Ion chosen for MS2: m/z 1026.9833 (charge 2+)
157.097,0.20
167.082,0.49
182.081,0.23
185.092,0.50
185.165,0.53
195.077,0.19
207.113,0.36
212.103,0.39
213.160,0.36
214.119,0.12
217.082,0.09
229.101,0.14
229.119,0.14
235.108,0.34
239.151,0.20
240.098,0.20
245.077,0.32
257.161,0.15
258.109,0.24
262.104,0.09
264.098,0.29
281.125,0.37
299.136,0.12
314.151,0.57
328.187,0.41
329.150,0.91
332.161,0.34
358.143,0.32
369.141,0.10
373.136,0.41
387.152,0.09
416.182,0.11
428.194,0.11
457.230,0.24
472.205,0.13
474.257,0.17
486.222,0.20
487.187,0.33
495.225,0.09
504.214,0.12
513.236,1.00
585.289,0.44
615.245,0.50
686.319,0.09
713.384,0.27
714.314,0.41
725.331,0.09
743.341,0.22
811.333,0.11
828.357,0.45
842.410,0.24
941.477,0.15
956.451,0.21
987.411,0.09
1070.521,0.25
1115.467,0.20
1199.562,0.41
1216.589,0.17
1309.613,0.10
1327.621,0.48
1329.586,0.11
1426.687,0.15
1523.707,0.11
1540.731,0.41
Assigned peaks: {"y1": 182.081, "a2": 185.165, "b2": 213.160, "internal NPS-H2O": 281.125, "internal NPS": 299.136, "internal PSF-H2O": 314.151, "b3": 328.187, "y2": 329.150, "internal PSF": 332.161, "internal PME": 358.143, "internal EEQ-H2O": 369.141, "internal DEQ": 373.136, "internal EEQ": 387.152, "y3": 416.182, "b4": 457.230, "internal LDEQ": 486.222, "internal PMEE": 487.187, "y4-H2O": 495.225, "y4": 513.236, "b5": 585.289, "internal PMEEQ": 615.245, "b6": 713.384, "internal PMEEQV": 714.314, "b8": 941.477, "b9": 1070.521, "b10": 1199.562, "b11-H2O": 1309.613, "b11": 1327.621, "b12": 1426.687, "b13-NH3": 1523.707, "b13": 1540.731}
First choice: VLDEQKPMEEQVNPSFY, secure, 99%
Modified residues: none
Chemical formula: C91H137N21O31S
Monoisotopic mass: 2051.9510 Da
Source protein: Glutamate dehydrogenase (gdh-1, Q23621)
Position in protein: 28-44
Taxon: Caenorhabditis elegans
Precursor neutral mass: 2051.952 Da
Specificity: one end was not made by the enzyme
Residues whose order the peaks leave open: V1-L2, P7-M8

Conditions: Source organism: Caenorhabditis elegans. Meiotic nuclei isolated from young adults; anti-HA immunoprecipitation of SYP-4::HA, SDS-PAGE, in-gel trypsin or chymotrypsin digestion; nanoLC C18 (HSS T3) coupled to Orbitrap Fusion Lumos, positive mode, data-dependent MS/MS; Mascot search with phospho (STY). Conditions of this sample: strain: syp-4::ha(ie29); gfp::cosa-1(meIs8); genotype: HA-tagged SYP-4, GFP-tagged COSA-1; material: meiotic nuclei from germline; time: young adult (48 hours after L1); medium: peptone-enriched nematode growth medium with E. coli OP50; treatment: bait: anti-HA antibody (SYP-4::HA); extract: anti-HA immunoprecipitation, in-gel digestion. Proteins were cut into peptides with chymotrypsin.